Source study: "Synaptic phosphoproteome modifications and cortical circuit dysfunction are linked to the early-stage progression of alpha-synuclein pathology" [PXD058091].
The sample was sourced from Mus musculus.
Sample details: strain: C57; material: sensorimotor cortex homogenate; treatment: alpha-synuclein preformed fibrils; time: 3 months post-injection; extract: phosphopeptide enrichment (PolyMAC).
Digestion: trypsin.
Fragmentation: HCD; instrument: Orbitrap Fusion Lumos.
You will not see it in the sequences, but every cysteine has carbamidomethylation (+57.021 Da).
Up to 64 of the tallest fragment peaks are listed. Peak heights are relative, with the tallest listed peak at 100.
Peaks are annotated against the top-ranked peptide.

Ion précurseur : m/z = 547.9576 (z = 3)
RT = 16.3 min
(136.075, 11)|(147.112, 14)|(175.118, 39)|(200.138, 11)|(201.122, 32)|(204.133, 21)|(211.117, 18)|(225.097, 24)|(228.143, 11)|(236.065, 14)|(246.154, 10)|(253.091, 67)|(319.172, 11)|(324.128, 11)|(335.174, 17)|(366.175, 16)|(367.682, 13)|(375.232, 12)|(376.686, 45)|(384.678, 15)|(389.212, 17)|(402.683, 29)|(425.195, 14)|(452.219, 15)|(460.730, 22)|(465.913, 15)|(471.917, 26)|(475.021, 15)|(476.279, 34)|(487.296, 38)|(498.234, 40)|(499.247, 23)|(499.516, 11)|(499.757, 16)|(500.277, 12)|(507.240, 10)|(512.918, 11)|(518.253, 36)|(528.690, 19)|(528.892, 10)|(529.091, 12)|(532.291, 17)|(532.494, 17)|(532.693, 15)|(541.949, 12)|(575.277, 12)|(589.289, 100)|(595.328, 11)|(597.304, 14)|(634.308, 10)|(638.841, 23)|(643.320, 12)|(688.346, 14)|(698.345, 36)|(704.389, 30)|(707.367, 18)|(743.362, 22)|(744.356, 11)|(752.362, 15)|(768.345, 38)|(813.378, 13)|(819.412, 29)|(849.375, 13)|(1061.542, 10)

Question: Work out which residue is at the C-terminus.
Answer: Arginine, symbol R.

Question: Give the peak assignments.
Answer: 175.118 -> y1, 476.279 -> y4, 201.122 -> a2, 704.389 -> y6, 819.412 -> y7, 471.917 -> y12+++, 638.841 -> y11++, 460.730 -> b8-H2O++, 707.367 -> y12++, 366.175 -> b3, 375.232 -> y3, 575.277 -> b10-NH3++, 541.949 -> prec-H2O+++, 595.328 -> y10++, 634.308 -> b11++, 1061.542 -> y9

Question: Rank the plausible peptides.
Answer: DLHSKNKDDLTLSR (prob. 0.99)